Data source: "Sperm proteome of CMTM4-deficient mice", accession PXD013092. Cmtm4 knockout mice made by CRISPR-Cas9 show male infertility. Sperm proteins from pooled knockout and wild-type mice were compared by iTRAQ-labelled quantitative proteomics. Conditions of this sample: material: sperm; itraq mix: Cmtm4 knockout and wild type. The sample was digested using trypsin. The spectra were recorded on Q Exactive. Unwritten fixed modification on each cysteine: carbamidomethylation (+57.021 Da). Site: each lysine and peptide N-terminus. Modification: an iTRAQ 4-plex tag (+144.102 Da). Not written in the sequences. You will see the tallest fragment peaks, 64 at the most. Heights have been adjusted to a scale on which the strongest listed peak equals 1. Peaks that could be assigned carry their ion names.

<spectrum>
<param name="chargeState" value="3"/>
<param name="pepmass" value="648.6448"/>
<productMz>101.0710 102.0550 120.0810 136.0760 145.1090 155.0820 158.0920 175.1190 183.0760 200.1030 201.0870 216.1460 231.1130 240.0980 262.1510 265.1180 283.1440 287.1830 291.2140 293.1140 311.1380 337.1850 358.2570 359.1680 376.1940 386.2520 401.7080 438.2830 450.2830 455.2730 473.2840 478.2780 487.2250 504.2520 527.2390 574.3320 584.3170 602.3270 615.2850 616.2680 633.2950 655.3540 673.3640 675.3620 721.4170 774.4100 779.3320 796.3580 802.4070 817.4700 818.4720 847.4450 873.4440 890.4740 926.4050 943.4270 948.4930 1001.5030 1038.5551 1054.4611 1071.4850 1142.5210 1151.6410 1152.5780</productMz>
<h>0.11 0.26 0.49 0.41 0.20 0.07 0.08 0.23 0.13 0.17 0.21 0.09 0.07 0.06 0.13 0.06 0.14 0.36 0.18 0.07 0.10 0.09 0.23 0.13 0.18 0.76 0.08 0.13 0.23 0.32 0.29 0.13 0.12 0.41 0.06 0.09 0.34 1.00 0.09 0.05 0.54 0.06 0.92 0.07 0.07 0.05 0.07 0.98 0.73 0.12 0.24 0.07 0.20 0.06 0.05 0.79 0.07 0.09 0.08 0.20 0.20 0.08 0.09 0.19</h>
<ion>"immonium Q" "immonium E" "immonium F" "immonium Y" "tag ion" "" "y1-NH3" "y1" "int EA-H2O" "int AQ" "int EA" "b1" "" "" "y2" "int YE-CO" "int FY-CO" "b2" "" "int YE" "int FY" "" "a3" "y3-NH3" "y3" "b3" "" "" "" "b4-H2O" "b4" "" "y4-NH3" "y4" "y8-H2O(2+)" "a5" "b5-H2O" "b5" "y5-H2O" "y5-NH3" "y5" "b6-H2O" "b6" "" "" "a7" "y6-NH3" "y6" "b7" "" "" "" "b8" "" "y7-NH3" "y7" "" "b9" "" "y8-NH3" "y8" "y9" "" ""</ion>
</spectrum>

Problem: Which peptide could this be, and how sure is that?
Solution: AAVSEAEAQFYEQNSR, 99%

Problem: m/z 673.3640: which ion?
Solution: Ion: b6. m/z: 673.3640. Corresponds to the first 6 residues (AAVSEA), charge 1+.

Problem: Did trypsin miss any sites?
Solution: The peptide contains none.